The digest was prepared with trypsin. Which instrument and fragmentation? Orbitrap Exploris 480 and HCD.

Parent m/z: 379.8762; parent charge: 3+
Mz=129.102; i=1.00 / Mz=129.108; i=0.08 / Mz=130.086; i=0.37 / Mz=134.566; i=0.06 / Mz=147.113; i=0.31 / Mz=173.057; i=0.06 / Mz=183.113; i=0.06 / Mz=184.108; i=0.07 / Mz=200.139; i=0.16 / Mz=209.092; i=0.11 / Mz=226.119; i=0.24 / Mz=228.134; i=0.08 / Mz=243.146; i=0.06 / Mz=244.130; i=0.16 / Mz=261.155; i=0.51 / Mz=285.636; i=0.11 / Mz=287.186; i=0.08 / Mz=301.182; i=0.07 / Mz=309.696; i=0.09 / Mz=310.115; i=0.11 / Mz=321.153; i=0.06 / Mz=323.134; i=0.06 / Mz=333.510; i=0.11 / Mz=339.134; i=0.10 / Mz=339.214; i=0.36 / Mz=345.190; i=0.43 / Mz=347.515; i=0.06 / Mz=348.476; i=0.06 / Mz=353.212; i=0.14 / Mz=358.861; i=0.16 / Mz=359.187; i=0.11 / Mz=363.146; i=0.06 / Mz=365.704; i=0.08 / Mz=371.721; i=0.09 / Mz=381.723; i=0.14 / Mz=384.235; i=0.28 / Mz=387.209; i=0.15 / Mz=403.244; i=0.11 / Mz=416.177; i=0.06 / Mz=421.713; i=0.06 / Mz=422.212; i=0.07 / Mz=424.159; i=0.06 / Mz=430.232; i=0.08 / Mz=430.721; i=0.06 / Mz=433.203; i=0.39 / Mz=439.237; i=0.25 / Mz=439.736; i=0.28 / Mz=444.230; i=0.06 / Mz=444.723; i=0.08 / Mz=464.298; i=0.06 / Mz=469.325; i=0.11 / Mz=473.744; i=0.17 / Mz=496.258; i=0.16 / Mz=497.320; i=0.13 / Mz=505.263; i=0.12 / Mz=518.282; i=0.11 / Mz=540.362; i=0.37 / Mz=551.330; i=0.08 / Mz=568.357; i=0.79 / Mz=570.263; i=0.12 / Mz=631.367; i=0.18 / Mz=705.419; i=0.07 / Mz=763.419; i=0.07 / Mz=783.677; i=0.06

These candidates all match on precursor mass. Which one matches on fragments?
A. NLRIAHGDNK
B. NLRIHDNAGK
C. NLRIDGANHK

Candidate A. The b and y ion matches total 15 for A, 6 for B and 6 for C.

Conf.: near certain, 99%
Annotation: 129.102 y1-H2O, 130.086 y1-NH3, 147.113 y1, 173.057 internal GD, 184.108 b3-NH3²⁺, 200.139 a2, 228.134 b2, 243.146 y2-H2O, 244.130 y2-NH3, 261.155 y2, 285.636 y5²⁺, 310.115 internal HGD, 321.153 y6²⁺, 353.212 b6²⁺, 381.723 b7²⁺, 384.235 b3, 416.177 y4-NH3, 424.159 internal HGDN, 430.232 b8-H2O²⁺, 430.721 b8-NH3²⁺, 433.203 y4, 439.237 b8²⁺, 439.736 b8²⁺ isotope, 469.325 a4, 496.258 b9²⁺, 497.320 b4, 540.362 a5, 551.330 b5-NH3, 568.357 b5, 570.263 y5, 705.419 b6